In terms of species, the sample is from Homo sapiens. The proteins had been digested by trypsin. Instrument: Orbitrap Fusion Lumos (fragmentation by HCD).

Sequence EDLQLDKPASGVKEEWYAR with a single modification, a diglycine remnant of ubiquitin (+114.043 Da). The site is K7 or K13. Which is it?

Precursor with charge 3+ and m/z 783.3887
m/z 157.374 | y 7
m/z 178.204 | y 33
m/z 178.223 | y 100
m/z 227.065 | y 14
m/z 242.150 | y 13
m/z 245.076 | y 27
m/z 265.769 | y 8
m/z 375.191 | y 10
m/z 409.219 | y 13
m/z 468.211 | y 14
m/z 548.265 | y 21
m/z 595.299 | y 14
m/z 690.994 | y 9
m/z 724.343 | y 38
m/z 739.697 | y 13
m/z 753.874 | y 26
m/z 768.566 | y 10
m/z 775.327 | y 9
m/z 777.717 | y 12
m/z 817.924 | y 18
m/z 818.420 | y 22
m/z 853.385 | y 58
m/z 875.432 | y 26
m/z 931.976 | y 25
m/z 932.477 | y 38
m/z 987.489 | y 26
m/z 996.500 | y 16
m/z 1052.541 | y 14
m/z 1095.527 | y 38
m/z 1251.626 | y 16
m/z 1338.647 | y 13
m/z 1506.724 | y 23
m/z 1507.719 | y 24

The modification is located at K13, i.e. EDLQLDKPASGVK(+114.04)EEWYAR. Ion(s) y12++ at 753.874, y7 at 1095.527 and y12 at 1506.724: match for K13, no match for K7.

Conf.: 99%
Fragment ions: [(227.065, "b2-H2O"), (242.150, "internal LQ"), (245.076, "b2"), (409.219, "y3"), (468.211, "b4-H2O"), (548.265, "y7++"), (595.299, "y4"), (724.343, "y5"), (753.874, "y12++"), (777.717, "precursor-NH3+++"), (817.924, "y13++"), (818.420, "y13++ 13C"), (853.385, "y6"), (875.432, "y14++"), (931.976, "y15++"), (932.477, "y15++ 13C"), (987.489, "y16-NH3++"), (1052.541, "y17++"), (1095.527, "y7"), (1251.626, "y9"), (1338.647, "y10"), (1506.724, "y12"), (1507.719, "y12 13C")]